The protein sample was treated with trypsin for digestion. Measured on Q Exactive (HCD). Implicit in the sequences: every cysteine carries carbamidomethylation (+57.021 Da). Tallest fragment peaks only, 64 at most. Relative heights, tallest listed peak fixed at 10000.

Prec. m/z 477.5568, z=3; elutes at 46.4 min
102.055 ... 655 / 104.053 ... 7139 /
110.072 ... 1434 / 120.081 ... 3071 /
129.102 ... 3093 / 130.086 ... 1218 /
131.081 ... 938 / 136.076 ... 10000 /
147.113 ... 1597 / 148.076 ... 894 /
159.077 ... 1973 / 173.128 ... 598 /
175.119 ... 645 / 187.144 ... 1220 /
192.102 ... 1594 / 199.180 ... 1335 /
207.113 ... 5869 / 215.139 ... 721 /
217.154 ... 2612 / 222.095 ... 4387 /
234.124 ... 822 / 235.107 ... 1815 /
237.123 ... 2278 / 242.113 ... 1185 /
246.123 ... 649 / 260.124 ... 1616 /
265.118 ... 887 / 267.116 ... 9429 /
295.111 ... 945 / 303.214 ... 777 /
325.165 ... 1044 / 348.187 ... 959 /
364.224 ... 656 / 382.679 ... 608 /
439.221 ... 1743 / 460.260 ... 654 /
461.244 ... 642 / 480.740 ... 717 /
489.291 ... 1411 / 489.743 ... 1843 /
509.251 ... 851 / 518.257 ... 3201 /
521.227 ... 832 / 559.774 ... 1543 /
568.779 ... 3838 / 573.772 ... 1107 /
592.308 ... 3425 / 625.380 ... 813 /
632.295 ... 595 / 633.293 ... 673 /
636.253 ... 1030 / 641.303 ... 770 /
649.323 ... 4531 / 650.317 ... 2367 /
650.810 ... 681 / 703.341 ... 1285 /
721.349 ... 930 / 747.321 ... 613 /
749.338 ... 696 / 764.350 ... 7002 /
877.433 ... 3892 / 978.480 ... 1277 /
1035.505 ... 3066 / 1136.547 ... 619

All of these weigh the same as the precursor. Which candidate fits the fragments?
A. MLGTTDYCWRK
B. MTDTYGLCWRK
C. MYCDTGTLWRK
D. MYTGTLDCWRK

D fits best.

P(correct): 99%
Annotation: 136.076 is immonium Y, 267.116 is a2+, 104.053 is immonium M, 764.350 is y5+, 649.323 is y4+, 877.433 is y6+, 568.779 is y9++, 518.257 is y8++, 129.102 is y1-H2O+, 1035.505 is y8+, 650.317 is y10++, 237.123 is internal YT-CO, 159.077 is internal TG, 489.743 is y7++, 439.221 is y6++, 260.124 is internal TGT, 147.113 is y1+, 559.774 is y9-H2O++, 489.291 is y3+, 978.480 is y7+, 187.144 is internal TL-CO, 130.086 is y1-NH3+, 242.113 is internal TGT-H2O, 325.165 is y4++, 295.111 is b2+, 131.081 is internal TG-CO, 265.118 is internal YT, 509.251 is y8-H2O++, 303.214 is y2+, 641.303 is y10-H2O++, 215.139 is internal TL, 480.740 is y7-H2O++, 1136.547 is y9+, 747.321 is y5-NH3+, 382.679 is y5++, 632.295 is y4-NH3+